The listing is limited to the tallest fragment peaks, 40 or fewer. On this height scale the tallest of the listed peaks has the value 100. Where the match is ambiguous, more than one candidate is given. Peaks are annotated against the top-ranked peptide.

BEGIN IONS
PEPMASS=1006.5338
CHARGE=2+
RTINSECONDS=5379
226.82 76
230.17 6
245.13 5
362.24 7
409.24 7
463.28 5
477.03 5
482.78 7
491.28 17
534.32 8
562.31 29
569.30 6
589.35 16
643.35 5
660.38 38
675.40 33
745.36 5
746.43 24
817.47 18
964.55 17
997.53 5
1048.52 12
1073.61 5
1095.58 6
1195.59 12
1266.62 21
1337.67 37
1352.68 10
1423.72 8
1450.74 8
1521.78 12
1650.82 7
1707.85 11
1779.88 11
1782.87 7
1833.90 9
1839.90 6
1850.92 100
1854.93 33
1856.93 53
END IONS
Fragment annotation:
int(PF): 245.13
b1+: 362.24
a2+: 463.28
b2+: 491.28
a3+: 534.32
b3+: 562.31
y5+: 589.35
y6-NH3+: 643.35
y6+: 660.38
b4+: 675.40
b5+: 746.43
b6+: 817.47
b7+: 964.55
parent-H2O++: 997.53
y9+: 1048.52
b8+: 1095.58
y10+: 1195.59
y11+: 1266.62
y12+: 1337.67
b10+: 1352.68
b11+: 1423.72
y13+: 1450.74
y14+: 1521.78
y15+: 1650.82
Leading candidate: [TMTpro]-GEAIAAFMQEAPFIGR
Est. probability: 99%
Chemical formula: C85[13C]7H143N21[15N]2O25S; Calculated mass: 2011.0522 Da; Error: +0.4 ppm; Explained intensity: 51%; Backbone bonds with an ion: 10 of 15; Measured neutral mass: 2011.053 Da; Residues the ladder does not order: Q9-E10, P12-R16

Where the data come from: Proteolysis: trypsin. Which instrument? Orbitrap Fusion Lumos.